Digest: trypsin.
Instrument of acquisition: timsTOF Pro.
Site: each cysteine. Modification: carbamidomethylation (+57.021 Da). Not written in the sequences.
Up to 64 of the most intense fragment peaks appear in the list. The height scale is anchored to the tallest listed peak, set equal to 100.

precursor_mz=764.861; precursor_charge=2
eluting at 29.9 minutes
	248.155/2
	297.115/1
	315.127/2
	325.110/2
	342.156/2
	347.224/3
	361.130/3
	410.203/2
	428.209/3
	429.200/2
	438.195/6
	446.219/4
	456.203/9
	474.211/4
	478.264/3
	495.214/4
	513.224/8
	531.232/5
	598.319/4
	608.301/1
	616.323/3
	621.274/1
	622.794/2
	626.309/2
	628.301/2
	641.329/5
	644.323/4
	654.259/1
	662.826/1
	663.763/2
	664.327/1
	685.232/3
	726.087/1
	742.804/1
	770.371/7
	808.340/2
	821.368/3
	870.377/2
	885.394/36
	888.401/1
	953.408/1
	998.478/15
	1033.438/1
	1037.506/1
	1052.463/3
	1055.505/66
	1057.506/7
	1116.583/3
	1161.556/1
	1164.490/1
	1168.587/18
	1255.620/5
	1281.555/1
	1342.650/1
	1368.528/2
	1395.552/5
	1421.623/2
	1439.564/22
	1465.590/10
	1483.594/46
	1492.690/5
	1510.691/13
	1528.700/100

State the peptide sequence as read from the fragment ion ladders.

The precursor, m/z 764.861 with charge state 2+, has neutral mass 1527.707 Da.

Beginning at water plus a proton (19.018), read the y ions from the C-terminus:
y2 248.155: +229.137 = possibly K + T
y3 347.224: +99.069 = V
y4 478.264: +131.040 = M
y5 641.329: +163.065 = Y
y6 770.371: +129.042 = E
y7 885.394: +115.023 = D
y8 998.478: +113.084 = L/I
y9 1055.505: +57.027 = G
y10 1168.587: +113.082 = L/I
y11 1255.620: +87.033 = S
y12 1342.650: +87.030 = S
From: last y ion; to: whole peptide (MH+); difference: 186.06 = possibly W, or A + D, or E + G

Stepping through the b ions from the N-terminus, beginning from a proton (1.007):
b? 361.130: +360.123 = an unread stretch
b? 474.211: +113.081 = L/I
b? 531.232: +57.021 = G
b? 644.323: +113.091 = L/I
b? 888.401: +244.078 = possibly D + E, or M(+15.99) + P
b? 1281.555: +393.154 = an unread stretch
The gap from the last b ion to the whole peptide (MH+, less water) is 229.15, which corresponds to possibly K + T

From these steps alone: [gap 186.06]SSLGLDEYMV[gap 229.137]. Mass does not tell L from I, so L stands for either.

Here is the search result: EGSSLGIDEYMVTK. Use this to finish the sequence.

- EG: calculated 186.064, observed 186.06
- TK: calculated 229.143, observed 229.137
Calculated mass 1527.713 Da; observed 1527.707 Da.

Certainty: 0.99
Interpreted peaks:
- 1528.700: p
- 1055.505: y9
- 885.394: y7
- 1168.587: y10
- 998.478: y8
- 456.203: b5-18
- 513.224: b6-18
- 770.371: y6
- 641.329: y5
- 1255.620: y11
- 531.232: b6
- 446.219: a5
- 474.211: b5
- 644.323: b7
- 616.323: a7
- 361.130: b4
- 347.224: y3
- 478.264: y4
- 248.155: y2
- 870.377: b9-18
- 626.309: b7-18
- 628.301: y11^2+
- 1033.438: b10-18
- 1281.555: b12
- 1342.650: y12
- 1164.490: b11-18
- 888.401: b9
- 662.826: y12-18^2+
- 1037.506: y9-18